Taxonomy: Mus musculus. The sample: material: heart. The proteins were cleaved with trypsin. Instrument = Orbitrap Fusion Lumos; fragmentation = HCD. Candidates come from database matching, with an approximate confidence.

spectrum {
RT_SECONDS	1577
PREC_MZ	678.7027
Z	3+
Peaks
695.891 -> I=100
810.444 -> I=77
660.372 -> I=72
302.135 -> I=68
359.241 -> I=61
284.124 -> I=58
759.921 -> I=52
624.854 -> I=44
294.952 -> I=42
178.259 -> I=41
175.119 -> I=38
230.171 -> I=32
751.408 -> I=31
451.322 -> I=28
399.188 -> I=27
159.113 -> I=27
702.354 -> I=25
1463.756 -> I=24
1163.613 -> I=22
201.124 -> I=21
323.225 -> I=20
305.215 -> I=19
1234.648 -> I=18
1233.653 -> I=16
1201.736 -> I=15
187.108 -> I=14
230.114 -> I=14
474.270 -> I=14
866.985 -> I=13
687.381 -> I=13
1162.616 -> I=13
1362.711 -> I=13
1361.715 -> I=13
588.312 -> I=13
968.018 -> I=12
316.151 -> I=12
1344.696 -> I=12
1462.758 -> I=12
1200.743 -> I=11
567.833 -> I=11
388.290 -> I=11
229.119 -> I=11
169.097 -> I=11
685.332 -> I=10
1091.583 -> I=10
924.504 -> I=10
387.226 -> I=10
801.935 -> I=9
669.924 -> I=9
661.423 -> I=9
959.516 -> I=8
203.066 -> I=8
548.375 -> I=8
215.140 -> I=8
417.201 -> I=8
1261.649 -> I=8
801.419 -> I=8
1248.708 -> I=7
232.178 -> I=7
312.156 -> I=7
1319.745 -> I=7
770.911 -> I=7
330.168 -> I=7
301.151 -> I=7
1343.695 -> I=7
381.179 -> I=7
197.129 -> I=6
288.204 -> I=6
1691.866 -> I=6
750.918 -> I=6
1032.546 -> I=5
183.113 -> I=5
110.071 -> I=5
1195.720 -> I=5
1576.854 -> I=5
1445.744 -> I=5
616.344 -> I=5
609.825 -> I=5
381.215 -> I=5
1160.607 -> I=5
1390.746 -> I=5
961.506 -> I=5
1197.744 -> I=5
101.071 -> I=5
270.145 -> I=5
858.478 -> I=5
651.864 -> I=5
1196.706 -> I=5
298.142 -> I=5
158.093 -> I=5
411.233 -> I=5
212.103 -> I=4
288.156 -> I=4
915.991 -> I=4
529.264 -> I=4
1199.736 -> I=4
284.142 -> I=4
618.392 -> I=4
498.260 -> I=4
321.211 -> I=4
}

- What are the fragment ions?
  175.119: y1; 288.204: y2; 359.241: y3; 474.270: y4; 588.312: y5; 702.354: y6; 567.833: y7++; 1248.708: y8; 624.854: y8++; 1319.745: y9; 660.372: y9++; 695.891: y10++; 759.921: y11++; 810.444: y12++; 866.985: y13++; 924.504: y14++; 968.018: y15++; 187.108: b2; 302.135: b3; 158.093: y1-NH3; 685.332: y6-NH3; 616.344: y8-NH3++; 651.864: y9-NH3++; 687.381: y10-NH3++; 750.918: y11-H2O++; 751.408: y11-NH3++; 801.935: y12-NH3++; 858.478: y13-NH3++; 915.991: y14-NH3++; 169.097: b2-H2O; 284.124: b3-H2O; 498.260: b5-H2O; 159.113: a2; 197.129: LT-H2O internal; 201.124: DL-CO internal; 203.066: SD internal; 212.103: TQ-H2O internal; 215.140: LT internal; 229.119: DL internal; 230.114: TQ internal; 298.142: SDL-H2O internal; 301.151: TQA internal; 312.156: DLT-H2O internal; 316.151: SDL internal; 330.168: DLT internal; 417.201: SDLT internal; 618.392: ANK[+304.2071] internal; 101.071: imm(Q); 305.215: tag ion

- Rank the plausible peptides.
  VSDLTQAANK[+304.2071]NNDALR
Certainty: 0.99
Runners-up: -

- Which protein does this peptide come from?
  Desmin (Des, P31001), residues 299 to 314.